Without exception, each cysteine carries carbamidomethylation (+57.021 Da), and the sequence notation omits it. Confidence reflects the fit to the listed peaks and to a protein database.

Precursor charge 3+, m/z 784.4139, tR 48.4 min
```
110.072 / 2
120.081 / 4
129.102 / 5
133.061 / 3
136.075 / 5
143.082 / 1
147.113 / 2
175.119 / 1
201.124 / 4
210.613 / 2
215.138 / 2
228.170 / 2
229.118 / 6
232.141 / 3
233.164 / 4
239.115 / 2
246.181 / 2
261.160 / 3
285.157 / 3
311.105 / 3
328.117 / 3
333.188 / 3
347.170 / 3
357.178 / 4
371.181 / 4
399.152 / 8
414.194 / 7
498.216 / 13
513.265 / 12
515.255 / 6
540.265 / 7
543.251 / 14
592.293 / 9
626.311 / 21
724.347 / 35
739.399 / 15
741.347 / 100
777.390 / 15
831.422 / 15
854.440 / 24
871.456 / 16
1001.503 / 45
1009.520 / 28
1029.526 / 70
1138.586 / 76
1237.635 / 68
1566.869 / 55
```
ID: VEQGVVKPGDEVIFLPTHTTAN - 0.99
Modifications: none; Precursor mass error: +1.3 ppm; Backbone bonds with an ion: 12 of 21; Neutral mass: 2350.220 Da; Termini: one end was not made by the enzyme
Marked peaks: 133.06 y1; 543.25 y5; 741.35 y7; 371.18 y7^2; 854.44 y8; 1001.50 y9; 229.12 b2; 357.18 b3; 414.19 b4; 513.27 b5; 1009.52 b10; 1138.59 b11; 1237.64 b12; 201.12 a2; 228.17 int VK; 233.16 int IF-CO; 239.12 int TH; 261.16 int IF; 285.16 int QGV; 399.15 int PGDE; 498.22 int PGDEV; 110.07 Imm-H; 120.08 Imm-F

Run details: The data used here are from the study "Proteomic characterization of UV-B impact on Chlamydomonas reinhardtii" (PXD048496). The sample under study is from Chlamydomonas reinhardtii. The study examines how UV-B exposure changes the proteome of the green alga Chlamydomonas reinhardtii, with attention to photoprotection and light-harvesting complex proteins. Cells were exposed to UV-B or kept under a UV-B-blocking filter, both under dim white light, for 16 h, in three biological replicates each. The sample: material: cells, membrane-enriched pellet; treatment: control (UV-B blocked); time: 16 h; medium: High Salt Medium. Proteolysis was carried out with trypsin. MS instrument: Q Exactive HF.